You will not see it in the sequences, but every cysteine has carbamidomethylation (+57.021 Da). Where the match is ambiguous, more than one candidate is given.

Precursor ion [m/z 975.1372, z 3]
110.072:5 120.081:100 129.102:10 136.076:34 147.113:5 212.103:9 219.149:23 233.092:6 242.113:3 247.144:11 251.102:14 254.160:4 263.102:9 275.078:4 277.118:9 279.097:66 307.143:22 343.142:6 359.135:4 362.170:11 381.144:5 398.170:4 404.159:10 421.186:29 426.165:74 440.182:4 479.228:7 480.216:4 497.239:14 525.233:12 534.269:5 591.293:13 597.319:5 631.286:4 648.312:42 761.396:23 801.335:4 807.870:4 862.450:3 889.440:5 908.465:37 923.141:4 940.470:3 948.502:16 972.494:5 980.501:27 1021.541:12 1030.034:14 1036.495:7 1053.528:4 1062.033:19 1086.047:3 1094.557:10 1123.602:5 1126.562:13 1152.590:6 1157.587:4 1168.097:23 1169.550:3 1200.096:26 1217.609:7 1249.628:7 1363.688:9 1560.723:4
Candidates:
1. YDFVFEYPRPVM[Oxidation]PNMIFLGGINCK (about even)
2. YDFVFEYPRPVM[Oxidation]PNMIFIGGINCK (about even)
The I/L forms fit the peaks equally well.
Neutral mass: 2922.390 Da
Fragment annotation for the leading candidate: 147.113 -> y1 | 307.143 -> y2 | 421.186 -> y3 | 534.269 -> y4 | 591.293 -> y5 | 648.312 -> y6 | 761.396 -> y7 | 908.465 -> y8 | 1021.541 -> y9 | 1152.590 -> y10 | 1363.688 -> y12 | 980.501 -> y17++ | 1062.033 -> y18++ | 1126.562 -> y19++ | 1200.096 -> y20++ | 1249.628 -> y21++ | 279.097 -> b2 | 426.165 -> b3 | 525.233 -> b4 | 1560.723 -> b12 | 129.102 -> y1-H2O | 404.159 -> y3-NH3 | 631.286 -> y6-NH3 | 948.502 -> y17-CH4SO++ | 1030.034 -> y18-CH4SO++ | 1053.528 -> y18-NH3++ | 1094.557 -> y19-CH4SO++ | 251.102 -> a2 | 398.170 -> a3 | 497.239 -> a4 | 212.103 -> int. PN | 219.149 -> int. FV-CO | 247.144 -> int. FV | 254.160 -> int. PR | 263.102 -> int. DF | 277.118 -> int. FE | 343.142 -> int. PNM | 359.135 -> int. M[Oxidation]PN | 362.170 -> int. DFV | 440.182 -> int. FEY | 597.319 -> int. PRPVM[Oxidation] | 120.081 -> F immonium | 136.076 -> Y immonium

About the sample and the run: The sample comes from Mus musculus. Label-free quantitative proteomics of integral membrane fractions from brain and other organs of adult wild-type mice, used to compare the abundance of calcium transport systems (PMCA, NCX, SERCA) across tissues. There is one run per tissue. Sample details: genotype: wild type; material: lung; extract: integral membrane fraction (carbonate-extracted); time: adult. Proteins were cut into peptides with trypsin.